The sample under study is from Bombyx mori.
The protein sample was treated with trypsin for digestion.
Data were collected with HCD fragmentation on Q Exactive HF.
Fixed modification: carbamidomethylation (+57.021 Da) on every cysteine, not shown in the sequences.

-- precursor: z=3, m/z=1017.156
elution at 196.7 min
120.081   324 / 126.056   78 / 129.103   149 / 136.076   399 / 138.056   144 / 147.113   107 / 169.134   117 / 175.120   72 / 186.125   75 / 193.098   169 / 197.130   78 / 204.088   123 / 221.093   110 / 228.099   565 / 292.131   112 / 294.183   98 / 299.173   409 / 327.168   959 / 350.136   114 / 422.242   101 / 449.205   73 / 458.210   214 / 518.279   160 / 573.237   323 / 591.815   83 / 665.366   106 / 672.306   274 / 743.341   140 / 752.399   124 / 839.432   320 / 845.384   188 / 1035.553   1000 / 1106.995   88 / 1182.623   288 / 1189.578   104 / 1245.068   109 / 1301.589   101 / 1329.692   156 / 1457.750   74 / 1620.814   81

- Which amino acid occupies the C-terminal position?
  K (lysine).

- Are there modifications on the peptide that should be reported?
  Yes. On the peptide: acetylation on the N-terminus.

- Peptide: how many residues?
  Its length is 27 residues.

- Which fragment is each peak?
  y1 = 147.113, y2 = 294.183, y3 = 422.242, y6 = 665.366, y7 = 752.399, y8 = 839.432, y10 = 1035.553, y10 2+ = 518.279, y11 = 1182.623, y11 2+ = 591.815, y12 = 1329.692, y13 = 1457.750, y14 = 1620.814, y21 2+ = 1189.578, b2 = 228.099, b3 = 327.168, b4 = 458.210, b5 = 573.237, b6 = 672.306, b7 = 743.341, y1-H2O = 129.103, a3 = 299.173, PV-CO internal = 169.134, PV internal = 197.130, QY internal = 292.131, imm F = 120.081, imm Y = 136.076

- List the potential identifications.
  - [Acetyl]-ANVMDVATDDNLQYQFFPVSSGSVQFK	99%

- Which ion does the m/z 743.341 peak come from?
  Peak at m/z 743.341, assigned b7: the first 7 residues (ANVMDVA), charge 1+.

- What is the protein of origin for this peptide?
  Farnesoic acid O-methyl transferase domain-containing protein (A0A8R2ALF6), residues 2 to 28; it is shared, with other genes numbering 1.

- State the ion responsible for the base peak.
  The peak at m/z 1035.553 is y10: the last 10 residues (PVSSGSVQFK), charge 1+.

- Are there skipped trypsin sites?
  Zero missed sites.